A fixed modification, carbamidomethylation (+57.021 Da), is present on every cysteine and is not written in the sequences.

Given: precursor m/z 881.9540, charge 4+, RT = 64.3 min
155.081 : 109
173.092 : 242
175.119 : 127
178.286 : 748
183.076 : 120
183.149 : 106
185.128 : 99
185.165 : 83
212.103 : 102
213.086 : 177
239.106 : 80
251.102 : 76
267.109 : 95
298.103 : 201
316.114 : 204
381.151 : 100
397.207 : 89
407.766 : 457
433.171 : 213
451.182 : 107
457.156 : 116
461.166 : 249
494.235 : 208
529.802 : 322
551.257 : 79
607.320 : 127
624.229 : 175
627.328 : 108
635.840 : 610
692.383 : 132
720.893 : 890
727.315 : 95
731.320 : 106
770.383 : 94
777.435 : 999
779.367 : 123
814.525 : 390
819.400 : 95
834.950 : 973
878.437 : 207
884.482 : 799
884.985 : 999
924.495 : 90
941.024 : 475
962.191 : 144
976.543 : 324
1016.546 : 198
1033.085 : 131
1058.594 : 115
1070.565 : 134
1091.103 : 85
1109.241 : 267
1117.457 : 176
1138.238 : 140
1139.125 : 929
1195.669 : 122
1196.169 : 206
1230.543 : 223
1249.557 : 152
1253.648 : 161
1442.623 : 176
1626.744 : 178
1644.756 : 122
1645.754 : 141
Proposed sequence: EADYYLNEHIPDIAIVDLGLPDEDGLSLIRR (99%)
Modifications: none
Precursor mass error: +1.0 ppm
Matched intensity: 78%
Backbone bonds with an ion: 15 of 30
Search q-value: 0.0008
Taxon: Escherichia coli
Measured neutral mass: 3523.787 Da
Order not shown by the fragments: E1-D3, Y4-H9, P11-D12, P21-D22, E23-D24, G25-R30
Interpreted peaks: 175.119 = y1, 814.525 = y7, 407.766 = y7^2, 1058.594 = y9, 529.802 = y9^2, 635.840 = y11^2, 692.383 = y12^2, 720.893 = y13^2, 777.435 = y14^2, 834.950 = y15^2, 884.482 = y16^2, 941.024 = y17^2, 976.543 = y18^2, 1033.085 = y19^2, 1139.125 = y21^2, 1195.669 = y22^2, 1070.565 = y28^3, 316.114 = b3, 1644.756 = b14, 1253.648 = y11-NH3, 627.328 = y11-NH3^2, 183.076 = b2-H2O, 298.103 = b3-H2O, 461.166 = b4-H2O, 624.229 = b5-H2O, 1117.457 = b9-H2O, 1230.543 = b10-H2O, 1442.623 = b12-H2O, 1626.744 = b14-H2O, 173.092 = a2, 185.128 = internal-IA, 213.086 = internal-PD, 267.109 = internal-EH, 381.151 = internal-NEH, 397.207 = internal-PDIA, 457.156 = internal-PDED, 494.235 = internal-LNEH, 884.985 = y16^2 iso1, 1196.169 = y22^2 iso1, 1645.754 = b14 iso1

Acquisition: The sample was sourced from Escherichia coli. Anti-FLAG pulldown with TEV elution; sulfo-SDA crosslinking (50-1000 µM) with UV stimulation at 365 nm; LysC/trypsin digestion; Superdex peptide SEC fractionation; nanoLC on 50 cm EASY-Spray C18; Orbitrap Fusion Lumos DDA with HCD; xiSEARCH. Sample details: run type: fraction series; strain: K12; material: affinity pull-down eluate from cell lysate; genotype: SPA-tagged nusG; treatment: anti-FLAG pull-down, bait NusG; extract: sulfo-SDA crosslinked tryptic peptides, peptide size exclusion fraction; fraction: SEC fraction 05. The proteins were cleaved with trypsin. These spectra were measured on Orbitrap Fusion Lumos.